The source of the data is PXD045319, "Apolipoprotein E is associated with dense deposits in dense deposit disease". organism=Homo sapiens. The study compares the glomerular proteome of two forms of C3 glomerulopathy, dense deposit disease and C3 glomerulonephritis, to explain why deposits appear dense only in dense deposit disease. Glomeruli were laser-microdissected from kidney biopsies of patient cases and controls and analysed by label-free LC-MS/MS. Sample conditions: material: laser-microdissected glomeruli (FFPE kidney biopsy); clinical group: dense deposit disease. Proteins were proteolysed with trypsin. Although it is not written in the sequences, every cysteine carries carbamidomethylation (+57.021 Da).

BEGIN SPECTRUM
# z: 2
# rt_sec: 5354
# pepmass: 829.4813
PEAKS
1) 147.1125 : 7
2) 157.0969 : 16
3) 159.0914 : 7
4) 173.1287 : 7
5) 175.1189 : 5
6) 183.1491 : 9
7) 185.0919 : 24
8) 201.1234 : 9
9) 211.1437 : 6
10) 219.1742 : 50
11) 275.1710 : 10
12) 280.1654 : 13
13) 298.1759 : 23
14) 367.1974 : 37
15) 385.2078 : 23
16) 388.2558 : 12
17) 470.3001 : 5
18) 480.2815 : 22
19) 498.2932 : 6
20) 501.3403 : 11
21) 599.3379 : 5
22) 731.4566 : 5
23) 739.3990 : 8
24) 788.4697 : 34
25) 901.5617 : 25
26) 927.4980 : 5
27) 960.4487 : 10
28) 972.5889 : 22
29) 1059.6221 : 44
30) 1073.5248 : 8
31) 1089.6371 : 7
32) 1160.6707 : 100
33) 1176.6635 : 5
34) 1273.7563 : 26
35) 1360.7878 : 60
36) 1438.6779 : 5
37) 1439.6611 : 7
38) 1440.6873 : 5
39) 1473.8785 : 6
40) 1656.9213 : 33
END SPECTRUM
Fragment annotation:
ion	m/z
y(1)	147.11
y(3)	275.17
y(4)	388.26
y(5)	501.34
y(8)	788.47
y(9)	901.56
y(10)	972.59
y(11)	1059.62
y(12)	1160.67
y(13)	1273.76
y(14)	1360.79
y(15)	1473.88
b(2)	185.09
b(3)	298.18
b(4)	385.21
b(5)	498.29
b(6)	599.34
y(2)-17	201.12
b(3)-18	280.17
b(4)-18	367.20
b(5)-18	480.28
b(8)-18	739.40
a(2)	157.10
a(5)	470.30
int(PI-28)	183.15
int(PI)	211.14
Leading candidate: SPISITSALGMVLLGAK
Chance of being right: 99%
Runners-up: none found
Monoisotopic mass: 1656.9484 Da
Cleavages seen: 12 of 16
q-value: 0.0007
Neutral mass: 1656.948 Da
Order taken from the database: S1-P2, G10-V12, G15-A16